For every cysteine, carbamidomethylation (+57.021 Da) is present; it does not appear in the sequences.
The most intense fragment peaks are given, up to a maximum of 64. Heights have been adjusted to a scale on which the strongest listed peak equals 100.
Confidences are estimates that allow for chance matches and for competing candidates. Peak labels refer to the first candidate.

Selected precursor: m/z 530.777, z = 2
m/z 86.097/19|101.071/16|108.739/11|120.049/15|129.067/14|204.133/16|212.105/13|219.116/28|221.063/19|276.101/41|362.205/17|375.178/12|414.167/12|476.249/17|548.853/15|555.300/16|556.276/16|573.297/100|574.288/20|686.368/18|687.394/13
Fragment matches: y(2) +GK at 204.133 | y(4) +GT at 362.205 | y(5) +N at 476.249 | y(6) +P at 573.297 | b(2) +GA at 129.067 | b(3) +M[Oxidation] at 276.101 | y(6)-H2O at 555.300 | y(6)-NH3 at 556.276 | b(3)-CH4SO at 212.105 | a(2) at 101.071 | L/I immonium at 86.097
Best hit: GAM[Oxidation]VLPNGTGK
Confidence: confident, 99%
Calculated monoisotopic mass: 1059.5383 Da; Share of listed intensity explained: 64%; Bond coverage: 6 of 10; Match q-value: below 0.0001; Order not shown by the fragments: G1-A2, V4-L5, G8-T9, G10-K11

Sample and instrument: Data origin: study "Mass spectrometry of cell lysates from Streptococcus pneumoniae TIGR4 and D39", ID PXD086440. Species listed for the study: Streptococcus pneumoniae TIGR4 and Streptococcus pneumoniae D39. Cell lysates of Streptococcus pneumoniae strains TIGR4, a TIGR4 prp deletion mutant and D39 were fractionated by size-exclusion chromatography to identify an unknown protease. Protein bands from SDS-PAGE of the collected fractions were excised and identified by LC-MS/MS. Recorded for this sample: strain: TIGR4; genotype: wild type; material: cell lysate; extract: size-exclusion fractions 4-5, >10 kDa, SDS-PAGE band. Digestion protease: trypsin. Acquisition was done on Q Exactive HF.